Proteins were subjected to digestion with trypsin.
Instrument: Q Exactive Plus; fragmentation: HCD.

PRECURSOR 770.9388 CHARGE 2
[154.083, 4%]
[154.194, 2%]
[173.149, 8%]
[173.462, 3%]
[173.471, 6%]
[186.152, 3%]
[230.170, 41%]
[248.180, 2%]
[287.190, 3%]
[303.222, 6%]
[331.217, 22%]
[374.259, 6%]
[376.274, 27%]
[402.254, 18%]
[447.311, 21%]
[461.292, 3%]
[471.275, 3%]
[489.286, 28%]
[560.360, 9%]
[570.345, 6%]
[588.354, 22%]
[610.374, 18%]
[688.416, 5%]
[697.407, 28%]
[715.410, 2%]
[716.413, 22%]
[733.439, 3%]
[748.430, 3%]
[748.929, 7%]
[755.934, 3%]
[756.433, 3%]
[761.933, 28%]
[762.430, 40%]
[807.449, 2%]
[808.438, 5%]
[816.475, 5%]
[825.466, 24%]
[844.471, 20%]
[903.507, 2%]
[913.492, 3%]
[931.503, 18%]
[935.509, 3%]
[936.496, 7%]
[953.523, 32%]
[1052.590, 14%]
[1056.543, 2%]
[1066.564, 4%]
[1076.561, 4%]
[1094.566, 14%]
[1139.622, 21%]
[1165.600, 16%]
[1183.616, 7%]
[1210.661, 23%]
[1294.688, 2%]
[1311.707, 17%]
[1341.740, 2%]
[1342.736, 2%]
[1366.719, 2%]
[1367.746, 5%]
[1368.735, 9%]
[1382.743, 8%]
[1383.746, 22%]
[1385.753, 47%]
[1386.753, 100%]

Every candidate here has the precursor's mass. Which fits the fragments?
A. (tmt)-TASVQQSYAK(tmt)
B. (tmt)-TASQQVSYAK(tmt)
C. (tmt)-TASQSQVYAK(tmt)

Choose A, (tmt)-TASVQQSYAK(tmt). Matched b and y ion counts: 18 for A, 14 for B and 12 for C.

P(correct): 0.99
Ions assigned: 376.274 (y1) | 447.311 (y2) | 610.374 (y3) | 697.407 (y4) | 825.466 (y5) | 953.523 (y6) | 1052.590 (y7) | 1139.622 (y8) | 1210.661 (y9) | 331.217 (b1) | 402.254 (b2) | 489.286 (b3) | 588.354 (b4) | 716.413 (b5) | 844.471 (b6) | 931.503 (b7) | 1094.566 (b8) | 1165.600 (b9) | 807.449 (y5-H2O) | 808.438 (y5-NH3) | 935.509 (y6-H2O) | 936.496 (y6-NH3) | 471.275 (b3-H2O) | 570.345 (b4-H2O) | 913.492 (b7-H2O) | 1076.561 (b8-H2O) | 303.222 (a1) | 374.259 (a2) | 461.292 (a3) | 560.360 (a4) | 688.416 (a5) | 816.475 (a6) | 903.507 (a7) | 1066.564 (a8) | 761.933 (parent-H2O(2+)) | 762.430 (parent-NH3(2+)) | 230.170 (tag ion)